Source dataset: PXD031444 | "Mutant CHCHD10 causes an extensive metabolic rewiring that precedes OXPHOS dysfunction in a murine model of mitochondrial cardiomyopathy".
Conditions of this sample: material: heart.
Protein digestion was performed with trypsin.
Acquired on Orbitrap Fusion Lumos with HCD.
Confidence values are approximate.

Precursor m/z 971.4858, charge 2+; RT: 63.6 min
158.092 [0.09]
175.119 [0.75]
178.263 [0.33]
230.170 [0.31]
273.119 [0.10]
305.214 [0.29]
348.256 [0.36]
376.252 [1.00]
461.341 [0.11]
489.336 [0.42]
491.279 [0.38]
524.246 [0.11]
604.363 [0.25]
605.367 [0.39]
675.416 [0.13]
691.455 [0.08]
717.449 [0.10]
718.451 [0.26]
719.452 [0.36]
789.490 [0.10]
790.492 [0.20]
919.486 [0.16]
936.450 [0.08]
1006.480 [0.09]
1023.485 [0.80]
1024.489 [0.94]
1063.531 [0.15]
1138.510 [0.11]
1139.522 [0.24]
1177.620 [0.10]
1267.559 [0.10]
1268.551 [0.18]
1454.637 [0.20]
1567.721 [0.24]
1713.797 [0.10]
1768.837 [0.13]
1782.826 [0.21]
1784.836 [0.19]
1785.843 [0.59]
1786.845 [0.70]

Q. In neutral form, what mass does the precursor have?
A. Taking the proton mass 1.00728 off the m/z and then multiplying by 2 gives 1940.957 Da.

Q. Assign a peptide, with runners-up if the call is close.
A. (tmtpro)-ALWEDSGIQNAYDR
Certainty: near certain

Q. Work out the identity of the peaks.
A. 158.092 [y1-NH3], 175.119 [y1], 273.119 [y2-NH3], 305.214 [intact tag], 348.256 [a1], 376.252 [b1], 461.341 [a2], 489.336 [b2], 524.246 [y4], 675.416 [b3], 919.486 [b5], 936.450 [y8], 1023.485 [y9], 1024.489 [y9 iso1], 1063.531 [b7], 1138.510 [y10], 1267.559 [y11]

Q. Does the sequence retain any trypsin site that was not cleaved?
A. None.

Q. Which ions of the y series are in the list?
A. y1, y4, y8, y9, y10 and y11.

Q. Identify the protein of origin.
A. Guanine nucleotide-binding protein subunit alpha-13 (Gna13, P27601), residues 151 to 164.

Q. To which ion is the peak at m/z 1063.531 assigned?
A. Ion: b7. m/z: 1063.531. Corresponds to the first 7 residues (ALWEDSG), charge 1+.